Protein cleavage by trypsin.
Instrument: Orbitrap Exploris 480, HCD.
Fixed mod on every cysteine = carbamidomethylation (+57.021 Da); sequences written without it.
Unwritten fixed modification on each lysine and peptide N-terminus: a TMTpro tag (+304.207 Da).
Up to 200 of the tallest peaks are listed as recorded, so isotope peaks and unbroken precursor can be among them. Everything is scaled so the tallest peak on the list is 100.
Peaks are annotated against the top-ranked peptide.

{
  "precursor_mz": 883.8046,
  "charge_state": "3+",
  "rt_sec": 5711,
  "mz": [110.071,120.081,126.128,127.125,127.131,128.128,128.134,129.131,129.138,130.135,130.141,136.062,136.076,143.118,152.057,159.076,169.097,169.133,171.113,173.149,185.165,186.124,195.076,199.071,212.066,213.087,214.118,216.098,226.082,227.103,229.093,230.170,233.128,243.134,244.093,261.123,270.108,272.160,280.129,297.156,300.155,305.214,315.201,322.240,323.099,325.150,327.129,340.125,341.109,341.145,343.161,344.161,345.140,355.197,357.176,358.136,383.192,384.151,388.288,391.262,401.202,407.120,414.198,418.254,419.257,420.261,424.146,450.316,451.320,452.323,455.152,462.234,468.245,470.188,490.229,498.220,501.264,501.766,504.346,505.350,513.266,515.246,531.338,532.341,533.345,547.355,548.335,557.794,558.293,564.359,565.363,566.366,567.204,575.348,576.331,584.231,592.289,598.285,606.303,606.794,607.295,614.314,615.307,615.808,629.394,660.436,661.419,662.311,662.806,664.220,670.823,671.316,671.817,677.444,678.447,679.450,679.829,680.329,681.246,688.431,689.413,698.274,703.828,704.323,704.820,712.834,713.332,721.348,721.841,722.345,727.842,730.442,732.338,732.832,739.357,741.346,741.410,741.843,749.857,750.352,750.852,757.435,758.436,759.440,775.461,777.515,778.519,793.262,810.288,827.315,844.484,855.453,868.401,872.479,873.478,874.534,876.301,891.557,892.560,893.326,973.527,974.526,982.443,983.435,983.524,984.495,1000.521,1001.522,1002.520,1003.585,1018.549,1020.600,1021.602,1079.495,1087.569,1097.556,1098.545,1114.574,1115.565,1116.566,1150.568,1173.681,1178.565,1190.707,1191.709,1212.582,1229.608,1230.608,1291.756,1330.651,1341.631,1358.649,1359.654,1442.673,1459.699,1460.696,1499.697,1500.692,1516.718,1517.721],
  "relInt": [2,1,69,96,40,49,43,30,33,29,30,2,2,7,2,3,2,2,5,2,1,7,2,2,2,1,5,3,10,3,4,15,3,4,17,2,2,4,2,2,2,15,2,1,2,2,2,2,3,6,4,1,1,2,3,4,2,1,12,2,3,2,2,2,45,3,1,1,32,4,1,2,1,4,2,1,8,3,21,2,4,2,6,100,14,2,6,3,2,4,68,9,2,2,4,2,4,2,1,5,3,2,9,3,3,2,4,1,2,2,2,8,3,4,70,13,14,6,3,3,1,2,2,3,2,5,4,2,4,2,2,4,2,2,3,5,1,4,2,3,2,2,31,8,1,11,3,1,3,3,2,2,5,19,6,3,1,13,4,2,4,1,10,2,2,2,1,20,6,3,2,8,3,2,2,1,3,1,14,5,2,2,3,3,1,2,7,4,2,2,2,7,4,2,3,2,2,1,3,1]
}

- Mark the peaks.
  - reporter ion, 126.128
- reporter ion, 127.125
- reporter ion, 127.131
- reporter ion, 128.128
- reporter ion, 128.134
- reporter ion, 129.131
- reporter ion, 129.138
- reporter ion, 130.135
- reporter ion, 130.141
- GL-CO internal, 143.118
- TG internal, 159.076
- GL internal, 171.113
- NV-CO internal, 186.124
- NV internal, 214.118
- EN-CO internal, 216.098
- EN-H2O internal, 226.082
- PE internal, 227.103
- NN internal, 229.093
- LE internal, 243.134
- EN internal, 244.093
- TGL internal, 272.160
- GLE internal, 300.155
- whole tag, 305.214
- ENV-H2O internal, 325.150
- NET-H2O internal, 327.129
- NEN-H2O internal, 340.125
- PEN internal, 341.145
- ENV internal, 343.161
- ENV internal isotope, 344.161
- NET internal, 345.140
- LEN internal, 357.176
- NEN internal, 358.136
- a1, 391.262
- ETGL internal, 401.202
- GLEN internal, 414.198
- b1, 419.257
- b1 isotope, 420.261
- y1, 451.320
- y1 isotope, 452.323
- PENE internal, 470.188
- a2, 504.346
- a2 isotope, 505.350
- b2, 532.341
- b2 isotope, 533.345
- y2-H2O, 547.355
- y2-NH3, 548.335
- y2, 565.363
- y2 isotope, 566.366
- PENEN internal, 584.231
- b3, 629.394
- y3-H2O, 660.436
- y3-NH3, 661.419
- y3, 678.447
- y3 isotope, 679.450
- PENENN internal, 698.274
- a4, 730.442
- b4-NH3, 741.410
- b4, 758.436
- b4 isotope, 759.440
- y4, 777.515
- y4 isotope, 778.519
- a5, 844.484
- b5-NH3, 855.453
- b5, 872.479
- b5 isotope, 873.478
- y5-NH3, 874.534
- y5, 891.557
- y5 isotope, 892.560
- a6, 973.527
- a6 isotope, 974.526
- b6-NH3, 984.495
- b6, 1001.522
- b6 isotope, 1002.520
- y6, 1020.600
- y6 isotope, 1021.602
- a7, 1087.569
- b7-H2O, 1097.556
- b7-NH3, 1098.545
- b7, 1115.565
- b7 isotope, 1116.566
- y8-NH3, 1173.681
- y8, 1190.707
- y8 isotope, 1191.709
- b8-NH3, 1212.582
- b8, 1229.608
- b8 isotope, 1230.608
- y9, 1291.756
- a9, 1330.651
- b9-NH3, 1341.631
- b9, 1358.649
- b9 isotope, 1359.654
- b10-NH3, 1442.673
- b10, 1459.699
- b10 isotope, 1460.696
- b11-NH3, 1499.697
- b11-NH3 isotope, 1500.692
- b11, 1516.718
- b11 isotope, 1517.721

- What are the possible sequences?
  NLPENENNETGLENVINK
Match probability: 0.99
Could also be: nothing close

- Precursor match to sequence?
  The computed m/z is 883.8040; the error is therefore +0.6 ppm.

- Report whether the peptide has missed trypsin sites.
  None were missed.

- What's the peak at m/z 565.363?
  m/z 565.363 is y2: the last 2 residues (NK), charge 1+.